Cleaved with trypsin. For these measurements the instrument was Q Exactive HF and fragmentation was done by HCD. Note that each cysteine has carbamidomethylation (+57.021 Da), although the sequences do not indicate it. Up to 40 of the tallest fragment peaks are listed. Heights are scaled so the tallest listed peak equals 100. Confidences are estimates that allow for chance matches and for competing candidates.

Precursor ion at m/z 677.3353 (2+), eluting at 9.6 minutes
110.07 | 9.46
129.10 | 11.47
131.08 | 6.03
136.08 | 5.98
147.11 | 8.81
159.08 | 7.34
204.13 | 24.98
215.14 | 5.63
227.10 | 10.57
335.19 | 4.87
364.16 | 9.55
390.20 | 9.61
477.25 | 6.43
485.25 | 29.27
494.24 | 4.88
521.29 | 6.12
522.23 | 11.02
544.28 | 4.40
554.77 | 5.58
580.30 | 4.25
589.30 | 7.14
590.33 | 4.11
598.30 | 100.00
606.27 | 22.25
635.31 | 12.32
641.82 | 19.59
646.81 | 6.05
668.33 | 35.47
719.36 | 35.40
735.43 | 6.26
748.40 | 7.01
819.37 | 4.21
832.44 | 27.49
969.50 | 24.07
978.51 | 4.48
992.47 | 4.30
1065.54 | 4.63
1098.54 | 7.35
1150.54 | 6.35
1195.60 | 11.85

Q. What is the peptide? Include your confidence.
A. {"ASPEHIISEGEGK": 0.99}

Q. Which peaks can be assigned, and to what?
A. 147.11 (y(1)), 204.13 (y(2)), 390.20 (y(4)), 606.27 (y(6)), 719.36 (y(7)), 832.44 (y(8)), 969.50 (y(9)), 485.25 (y(9)++), 1098.54 (y(10)), 1195.60 (y(11)), 598.30 (y(11)++), 641.82 (y(12)++), 159.08 (b(2)), 522.23 (b(5)), 635.31 (b(6)), 748.40 (b(7)), 1150.54 (b(11)), 129.10 (y(1)-H2O), 589.30 (y(11)-H2O++), 131.08 (a(2)), 494.24 (a(5)), 668.33 (parent-H2O++), 227.10 (internal-PE), 364.16 (internal-PEH), 477.25 (internal-PEHI), 590.33 (internal-PEHII), 110.07 (imm(H))
Another precursor seems to contribute: SSDSDQTLSVSTK (2+), giving 335.19 (y(3)), 521.29 (y(5)), 735.43 (y(7)), 978.51 (y(9)), 1065.54 (y(10))